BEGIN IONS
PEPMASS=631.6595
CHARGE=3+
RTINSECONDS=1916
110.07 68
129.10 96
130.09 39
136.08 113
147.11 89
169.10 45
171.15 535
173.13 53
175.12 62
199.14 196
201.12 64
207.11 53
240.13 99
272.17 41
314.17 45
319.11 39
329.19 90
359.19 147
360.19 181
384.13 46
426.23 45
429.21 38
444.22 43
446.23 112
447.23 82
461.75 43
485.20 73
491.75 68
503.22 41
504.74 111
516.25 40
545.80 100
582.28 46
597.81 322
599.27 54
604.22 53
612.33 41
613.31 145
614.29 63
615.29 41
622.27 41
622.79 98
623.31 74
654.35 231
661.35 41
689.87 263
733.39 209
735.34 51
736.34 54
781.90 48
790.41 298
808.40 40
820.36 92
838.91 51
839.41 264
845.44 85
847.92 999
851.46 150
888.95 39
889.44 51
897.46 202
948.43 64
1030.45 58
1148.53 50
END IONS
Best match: VVDNSALGNTPYHRPPR (confidence 90%)
Modified residues: none
Calculated mass: 1891.9653 Da
Error: -4.6 ppm
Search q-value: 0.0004
From protein: Large ribosomal subunit protein uL14m (Mrpl14, Q7M0E7)
Precursor neutral mass: 1891.957 Da
Stretches of unproven order: G8-T10, P11-P15
Identified fragments:
175.12 → y1
272.17 → y2
461.75 → y7 2+
597.81 → y10 2+
654.35 → y11 2+
689.87 → y12 2+
733.39 → y13 2+
790.41 → y14 2+
847.92 → y15 2+
897.46 → y16 2+
199.14 → b2
314.17 → b3
781.90 → y14-NH3 2+
838.91 → y15-H2O 2+
839.41 → y15-NH3 2+
888.95 → y16-NH3 2+
171.15 → a2
110.07 → immonium H
136.08 → immonium Y
889.44 → y16-NH3 2+ 13C

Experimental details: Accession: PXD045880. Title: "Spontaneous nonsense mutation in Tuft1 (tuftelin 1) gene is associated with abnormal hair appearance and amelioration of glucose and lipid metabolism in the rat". The sample was sourced from Rattus norvegicus. The sample: strain: BXH6 recombinant inbred; material: liver; genotype: wild type. Peptides were generated by digestion with trypsin. Precursors were fragmented using HCD; instrument: Orbitrap Exploris 480.